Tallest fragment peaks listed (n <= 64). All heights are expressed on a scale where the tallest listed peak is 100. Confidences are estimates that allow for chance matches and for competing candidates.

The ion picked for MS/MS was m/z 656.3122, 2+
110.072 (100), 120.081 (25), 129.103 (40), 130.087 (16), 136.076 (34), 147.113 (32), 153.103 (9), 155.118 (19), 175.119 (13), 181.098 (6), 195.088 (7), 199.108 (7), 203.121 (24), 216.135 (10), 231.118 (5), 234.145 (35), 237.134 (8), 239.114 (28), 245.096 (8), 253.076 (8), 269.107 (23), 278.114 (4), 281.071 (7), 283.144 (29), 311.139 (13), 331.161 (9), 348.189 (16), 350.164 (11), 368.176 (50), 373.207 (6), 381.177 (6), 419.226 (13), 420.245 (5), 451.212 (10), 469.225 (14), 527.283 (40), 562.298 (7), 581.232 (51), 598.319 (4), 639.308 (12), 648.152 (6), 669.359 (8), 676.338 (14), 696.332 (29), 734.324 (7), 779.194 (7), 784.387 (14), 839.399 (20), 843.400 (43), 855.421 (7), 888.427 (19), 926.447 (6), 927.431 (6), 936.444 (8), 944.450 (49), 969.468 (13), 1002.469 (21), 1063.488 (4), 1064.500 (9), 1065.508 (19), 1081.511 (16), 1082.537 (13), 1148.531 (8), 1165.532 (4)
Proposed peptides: {"VMHTFGGYANSK": 0.99}
Formula: C58H86N16O17S; Calculated monoisotopic mass: 1310.6078 Da; Precursor error: +1.6 ppm; Share of listed intensity explained: 59%; Bond coverage: 9 of 11; Observed mass: 1310.610 Da; Residues whose order the peaks leave open: V1-M2, G7-Y8
Peak labels:
147.113,y1
234.145,y2
348.189,y3
419.226,y4
639.308,y6
696.332,y7
843.400,y8
944.450,y9
1081.511,y10
231.118,b2
368.176,b3
469.225,b4
129.103,y1-H2O
130.087,y1-NH3
216.135,y2-H2O
331.161,y3-NH3
926.447,y9-H2O
927.431,y9-NH3
350.164,b3-H2O
451.212,b4-H2O
203.121,a2
239.114,HT internal
269.107,MH internal
278.114,GGY internal
110.072,imm(H)
120.081,imm(F)
136.076,imm(Y)

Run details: Species sampled: Homo sapiens. Sample details: strain: HEK293T; material: cells; method: Q Exactive, data-dependent MS/MS. The fragmentation method was HCD.